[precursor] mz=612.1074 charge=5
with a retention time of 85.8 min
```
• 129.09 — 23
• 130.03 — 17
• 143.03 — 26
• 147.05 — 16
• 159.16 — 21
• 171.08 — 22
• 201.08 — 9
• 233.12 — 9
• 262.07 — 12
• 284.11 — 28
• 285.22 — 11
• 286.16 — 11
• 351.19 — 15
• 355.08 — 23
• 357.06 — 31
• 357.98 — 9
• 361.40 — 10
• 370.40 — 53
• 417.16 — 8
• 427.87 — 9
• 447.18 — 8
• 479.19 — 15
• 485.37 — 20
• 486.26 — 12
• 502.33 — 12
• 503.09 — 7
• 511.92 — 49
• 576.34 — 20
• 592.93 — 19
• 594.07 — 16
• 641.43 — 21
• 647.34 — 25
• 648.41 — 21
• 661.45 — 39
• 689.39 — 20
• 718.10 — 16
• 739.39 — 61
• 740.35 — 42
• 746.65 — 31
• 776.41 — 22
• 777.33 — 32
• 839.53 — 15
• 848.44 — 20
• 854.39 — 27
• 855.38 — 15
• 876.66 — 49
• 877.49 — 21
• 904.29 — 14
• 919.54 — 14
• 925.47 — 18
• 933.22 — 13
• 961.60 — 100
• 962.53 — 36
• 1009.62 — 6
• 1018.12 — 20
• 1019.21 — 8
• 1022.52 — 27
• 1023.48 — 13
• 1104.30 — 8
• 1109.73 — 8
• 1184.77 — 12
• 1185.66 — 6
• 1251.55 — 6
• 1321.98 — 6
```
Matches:
- IGLAEEIRHMFHVAWEDPADPYKGFK	99%
Modifications: none; Molecular formula: C142H206N36O38S; Intensity explained: 36%; Cleavages seen: 10 of 25; Protein's organism: Xenopus laevis; Measured neutral mass: 3055.501 Da; Order not shown by the fragments: I1-G2, E5-D17, P21-Y22, G24-F25
Annotation: [(129.09, "y1-H2O"), (143.03, "a2 or b3(2+)"), (147.05, "y1"), (159.16, "imm W"), (171.08, "b2"), (284.11, "b3"), (351.19, "y3"), (355.08, "b4"), (370.40, "y6(2+)"), (427.87, "y7(2+)"), (479.19, "y4"), (511.92, "y9(2+) or b13(3+)"), (739.39, "y6"), (854.39, "y7"), (855.38, "y7 M+1"), (925.47, "y8"), (1018.12, "b17(2+)"), (1022.52, "y9"), (1023.48, "y9 M+1")]

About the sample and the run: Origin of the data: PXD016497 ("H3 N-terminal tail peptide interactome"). The sample analysed here came from Xenopus laevis. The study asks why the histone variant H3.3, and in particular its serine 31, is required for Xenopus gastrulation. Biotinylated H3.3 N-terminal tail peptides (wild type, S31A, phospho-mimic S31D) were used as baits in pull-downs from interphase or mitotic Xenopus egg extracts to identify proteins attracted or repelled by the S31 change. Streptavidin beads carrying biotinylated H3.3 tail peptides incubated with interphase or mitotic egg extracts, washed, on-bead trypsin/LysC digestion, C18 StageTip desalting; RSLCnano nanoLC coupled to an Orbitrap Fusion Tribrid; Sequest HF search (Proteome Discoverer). Digestion protease: trypsin. Which fragmentation method? HCD. Low-resolution MS/MS; allow 0.5 m/z on fragment masses.